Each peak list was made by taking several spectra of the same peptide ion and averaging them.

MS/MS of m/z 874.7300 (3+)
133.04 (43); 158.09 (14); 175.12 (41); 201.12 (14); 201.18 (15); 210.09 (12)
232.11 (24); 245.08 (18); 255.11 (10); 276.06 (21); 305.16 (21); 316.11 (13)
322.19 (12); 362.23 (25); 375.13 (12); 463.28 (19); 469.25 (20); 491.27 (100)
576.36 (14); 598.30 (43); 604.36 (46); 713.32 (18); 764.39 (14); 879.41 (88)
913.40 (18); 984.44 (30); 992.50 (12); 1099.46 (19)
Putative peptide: [+304.2054]-GEIC[+57.0215]DINGTC[+57.0215]VDAAEDEFFR, 99%
Chemical formula: C103[13C]7H168N29[15N]O40S2
Cleavages seen: 14 of 19
Protein: ATP synthase gamma chain 1, chloroplastic (ATPC1, Q01908)
Residues: 246-265
Labelled peaks: 175.12 is y1 +R, 322.19 is y2 +F, 469.25 is y3 +F, 598.30 is y4 +E, 713.32 is y5 +D, 913.40 is y7 +AE, 984.44 is y8 +A, 1099.46 is y9 +D, 362.23 is b1 +[+304.2054]-G, 491.27 is b2 +E, 604.36 is b3 +I, 764.39 is b4 +C[+57.0215], 879.41 is b5 +D, 992.50 is b6 +I, 158.09 is y1-NH3, 305.16 is y2-NH3, 463.28 is a2, 576.36 is a3, 245.08 is int(ED), 276.06 is int(C[+57.0215]D), 316.11 is int(AED), 375.13 is int(C[+57.0215]VD), 133.04 is imm C(cam)

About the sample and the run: Sampled organism(s): Arabidopsis thaliana. Fragmentation: HCD.